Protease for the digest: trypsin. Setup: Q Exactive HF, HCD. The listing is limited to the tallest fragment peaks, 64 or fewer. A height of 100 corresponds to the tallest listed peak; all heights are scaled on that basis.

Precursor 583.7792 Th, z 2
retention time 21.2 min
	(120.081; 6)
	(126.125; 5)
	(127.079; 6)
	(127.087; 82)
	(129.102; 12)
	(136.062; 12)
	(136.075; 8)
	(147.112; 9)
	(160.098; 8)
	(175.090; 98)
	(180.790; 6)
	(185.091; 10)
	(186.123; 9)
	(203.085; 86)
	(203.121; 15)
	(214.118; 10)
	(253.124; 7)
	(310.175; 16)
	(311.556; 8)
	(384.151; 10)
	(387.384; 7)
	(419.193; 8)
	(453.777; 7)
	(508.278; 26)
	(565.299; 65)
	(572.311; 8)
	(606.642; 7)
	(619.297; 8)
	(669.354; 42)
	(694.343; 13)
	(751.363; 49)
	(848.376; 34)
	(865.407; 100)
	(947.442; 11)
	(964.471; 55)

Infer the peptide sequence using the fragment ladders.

Charge 2+ and m/z 583.7792 put the neutral mass of the precursor at 1165.544 Da.

From the C-terminus, the y series, with water plus one proton (19.018) as its origin:
y1 147.112: +128.094 = K
y2 310.175: +163.063 = Y
y4 508.278: +198.103 = a gap that fits P + T (order open)
y5 565.299: +57.021 = G
y6 694.343: +129.044 = E
y7 751.363: +57.020 = G
y8 865.407: +114.044 = N
y9 964.471: +99.064 = V
Last y ion to MH+: 202.08 = a gap that fits A + M, or T + T (order open)

So far the sequence reads [202.08 Da]VNGEG[198.103 Da]YK, with masses in place of the unread parts.

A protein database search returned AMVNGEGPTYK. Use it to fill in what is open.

AM accounts for the 202.08 gap (calc. 202.078).
PT accounts for the 198.103 gap (calc. 198.100).
Calculated mass 1165.544 Da; observed 1165.544 Da.

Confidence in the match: confident, 99%
Marked peaks:
y1-H2O: 129.10
immonium Y: 136.08
y1: 147.11
a2: 175.09
VN-CO internal: 186.12
b2: 203.09
VN internal: 214.12
y2: 310.18
GPTY internal: 419.19
y4: 508.28
y5: 565.30
y6: 694.34
y7: 751.36
y8-NH3: 848.38
y8: 865.41
y9-NH3: 947.44
y9: 964.47